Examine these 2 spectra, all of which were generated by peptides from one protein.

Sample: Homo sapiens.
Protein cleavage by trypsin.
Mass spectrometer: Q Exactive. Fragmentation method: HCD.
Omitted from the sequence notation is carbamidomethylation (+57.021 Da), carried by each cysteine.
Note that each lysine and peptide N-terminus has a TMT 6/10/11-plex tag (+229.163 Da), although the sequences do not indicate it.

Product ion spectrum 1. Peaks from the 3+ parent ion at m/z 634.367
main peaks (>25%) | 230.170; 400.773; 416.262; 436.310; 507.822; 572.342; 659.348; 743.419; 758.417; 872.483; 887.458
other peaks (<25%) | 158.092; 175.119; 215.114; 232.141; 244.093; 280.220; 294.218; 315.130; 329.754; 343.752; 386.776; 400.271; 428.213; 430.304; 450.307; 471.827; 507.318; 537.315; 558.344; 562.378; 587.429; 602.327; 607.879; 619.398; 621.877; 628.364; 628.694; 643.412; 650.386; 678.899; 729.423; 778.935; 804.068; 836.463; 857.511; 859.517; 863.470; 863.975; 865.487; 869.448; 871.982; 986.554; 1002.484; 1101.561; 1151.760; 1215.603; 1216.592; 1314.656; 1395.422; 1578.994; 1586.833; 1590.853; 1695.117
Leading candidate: KVNVDEVGGEALGR - near certain, 99%
Peak annotations: y1 at 175.12, y2 at 232.14, y4 at 416.26, y6 at 602.33, y7 at 659.35, y8 at 758.42, y9 at 887.46, y10 at 1002.48, y11 at 1101.56, y12 at 1215.60, y13 at 1314.66, b1 at 587.43, b1++ at 294.22, b2++ at 343.75, b3++ at 400.77, b4++ at 450.31, b5++ at 507.82, b6++ at 572.34, b7++ at 621.88, b8++ at 650.39, b9++ at 678.90, b10++ at 743.42, b11++ at 778.94, y1-NH3 at 158.09, y2-NH3 at 215.11, y9-H2O at 869.45, precursor-H2O+++ at 628.36, precursor-NH3+++ at 628.69, GGE internal at 244.09, GGEA internal at 315.13, VNVD internal at 428.21, tag ion at 230.17

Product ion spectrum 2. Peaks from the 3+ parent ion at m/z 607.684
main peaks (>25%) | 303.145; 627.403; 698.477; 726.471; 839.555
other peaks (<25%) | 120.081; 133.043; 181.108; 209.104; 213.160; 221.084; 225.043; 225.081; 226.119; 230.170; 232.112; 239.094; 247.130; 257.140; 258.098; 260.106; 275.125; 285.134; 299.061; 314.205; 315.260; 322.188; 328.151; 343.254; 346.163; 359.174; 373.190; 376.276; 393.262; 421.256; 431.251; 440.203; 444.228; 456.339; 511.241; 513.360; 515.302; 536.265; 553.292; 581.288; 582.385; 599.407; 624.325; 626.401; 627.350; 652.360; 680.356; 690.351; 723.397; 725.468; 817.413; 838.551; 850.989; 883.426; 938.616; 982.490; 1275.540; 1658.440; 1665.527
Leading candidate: LLGNVLVCVLAHHF - near certain, 99%
Peak annotations: y2 at 303.15, y3 at 440.20, y4 at 511.24, y5 at 624.33, y6 at 723.40, y7 at 883.43, y8 at 982.49, b1 at 343.25, b2 at 456.34, b3 at 513.36, b4 at 627.40, b5 at 726.47, b6 at 839.56, b7 at 938.62, y2-H2O at 285.13, a1 at 315.26, a4 at 599.41, a5 at 698.48, AH-CO internal at 181.11, AH internal at 209.10, VL internal at 213.16, VC-CO internal at 232.11, HH-CO internal at 247.13, VC internal at 260.11, HH internal at 275.13, LAH internal at 322.19, AHH internal at 346.16, VCV internal at 359.17, LVC internal at 373.19, VLAH internal at 421.26, CVLA internal at 444.23, F immonium at 120.08, C(cam) immonium at 133.04, tag ion at 230.17

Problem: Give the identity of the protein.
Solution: Hemoglobin subunit beta (HBB, P68871).

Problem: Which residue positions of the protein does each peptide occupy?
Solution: KVNVDEVGGEALGR (18-31), LLGNVLVCVLAHHF (106-119).

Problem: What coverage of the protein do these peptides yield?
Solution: Covered residues: 28/147 (19%).